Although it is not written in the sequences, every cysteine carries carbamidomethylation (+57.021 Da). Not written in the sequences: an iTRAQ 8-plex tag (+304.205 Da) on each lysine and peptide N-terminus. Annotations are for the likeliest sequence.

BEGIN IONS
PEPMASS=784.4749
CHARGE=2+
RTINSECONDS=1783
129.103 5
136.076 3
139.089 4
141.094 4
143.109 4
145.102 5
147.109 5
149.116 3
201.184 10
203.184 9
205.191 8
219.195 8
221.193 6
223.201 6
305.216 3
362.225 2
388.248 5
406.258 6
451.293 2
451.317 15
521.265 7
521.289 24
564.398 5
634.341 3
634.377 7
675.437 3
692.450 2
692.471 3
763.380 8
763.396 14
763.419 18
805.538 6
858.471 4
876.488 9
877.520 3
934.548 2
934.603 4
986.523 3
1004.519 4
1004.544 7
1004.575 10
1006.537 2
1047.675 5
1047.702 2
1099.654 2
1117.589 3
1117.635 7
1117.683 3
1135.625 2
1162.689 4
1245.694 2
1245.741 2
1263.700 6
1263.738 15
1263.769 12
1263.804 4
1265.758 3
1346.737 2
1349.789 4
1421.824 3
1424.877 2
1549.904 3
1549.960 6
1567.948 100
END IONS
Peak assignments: 406.258 is b1; 451.317 is y1; 521.289 is b2; 564.398 is y2; 634.377 is b3; 675.437 is y3-NH3; 692.471 is y3; 763.419 is b4; 805.538 is y4; 858.471 is b5-H2O; 876.488 is b5; 934.603 is y5; 1004.544 is b6; 1047.675 is y6; 1117.635 is b7; 1162.689 is y7; 1567.948 is parent
First choice: TDLEIQIK - 99%
Precursor mass error: -5.7 ppm
Matched intensity: 49%
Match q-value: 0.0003
Protein: Keratin, type I cytoskeletal 20 (KRT20, A0ABI8A8U2)
Organism: Felis catus
Neutral mass: 1566.935 Da

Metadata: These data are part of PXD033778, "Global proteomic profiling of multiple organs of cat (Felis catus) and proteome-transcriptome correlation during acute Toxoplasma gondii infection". Source organism: Felis catus. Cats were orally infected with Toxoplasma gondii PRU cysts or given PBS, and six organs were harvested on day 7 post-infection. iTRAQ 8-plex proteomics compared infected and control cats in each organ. Recorded for this sample: time: 7 days post-infection. Digestion enzyme: trypsin. The mass spectrometer was TripleTOF 5600.